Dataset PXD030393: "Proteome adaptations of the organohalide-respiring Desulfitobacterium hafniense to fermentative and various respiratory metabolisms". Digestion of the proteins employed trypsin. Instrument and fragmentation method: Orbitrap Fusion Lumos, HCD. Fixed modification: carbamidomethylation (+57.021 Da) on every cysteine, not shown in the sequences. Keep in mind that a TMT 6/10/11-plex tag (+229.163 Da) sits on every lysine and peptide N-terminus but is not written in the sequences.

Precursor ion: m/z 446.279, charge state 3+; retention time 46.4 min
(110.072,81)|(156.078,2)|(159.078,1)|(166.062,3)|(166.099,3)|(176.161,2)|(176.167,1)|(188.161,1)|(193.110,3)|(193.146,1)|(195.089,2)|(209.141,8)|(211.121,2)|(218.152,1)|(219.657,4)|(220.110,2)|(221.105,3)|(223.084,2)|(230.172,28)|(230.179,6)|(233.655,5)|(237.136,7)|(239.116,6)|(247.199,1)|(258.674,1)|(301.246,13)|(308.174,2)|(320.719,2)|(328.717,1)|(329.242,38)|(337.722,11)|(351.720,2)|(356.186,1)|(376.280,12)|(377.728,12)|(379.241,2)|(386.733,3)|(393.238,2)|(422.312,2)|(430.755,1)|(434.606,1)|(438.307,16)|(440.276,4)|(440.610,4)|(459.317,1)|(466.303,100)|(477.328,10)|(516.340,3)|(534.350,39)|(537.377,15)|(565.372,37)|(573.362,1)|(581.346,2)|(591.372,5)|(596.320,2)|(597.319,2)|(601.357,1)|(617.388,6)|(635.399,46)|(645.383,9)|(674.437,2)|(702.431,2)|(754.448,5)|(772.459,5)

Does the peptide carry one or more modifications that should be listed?
Nope.

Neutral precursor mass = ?
From (m/z − 1.00728) × 3 we get 1335.815 Da.

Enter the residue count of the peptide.
Length: 8 residues.

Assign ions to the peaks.
y1 (376.280); y2 (477.328); y3 (534.350); y4 (635.399); y5 (772.459); y5²⁺ (386.733); b1 (329.242); b2 (466.303); b2²⁺ (233.655); b3 (565.372); b4 (702.431); b4²⁺ (351.720); b6²⁺ (430.755); y2-H2O (459.317); y3-H2O (516.340); y3-H2O²⁺ (258.674); y4-H2O (617.388); y5-H2O (754.448); y5-H2O²⁺ (377.728); b5-H2O²⁺ (393.238); a1 (301.246); a2 (438.307); a3 (537.377); a4 (674.437); precursor-H2O³⁺ (440.276); int(TG) (159.078); int(HV-CO) (209.141); int(HT-CO) (211.121); int(HT-H2O) (221.105); int(HV) (237.136); int(HT) (239.116); immonium H (110.072); intact tag (230.172); precursor-H2O³⁺ 13C (440.610)

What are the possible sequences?
- VHVHTGTK, probability 99%

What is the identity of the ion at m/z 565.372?
The peak at m/z 565.372 is assigned to b3, which represents the first 3 residues (VHV), charge 1+.

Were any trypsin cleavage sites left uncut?
None were missed.

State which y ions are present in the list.
y1, y2, y3, y4 and y5.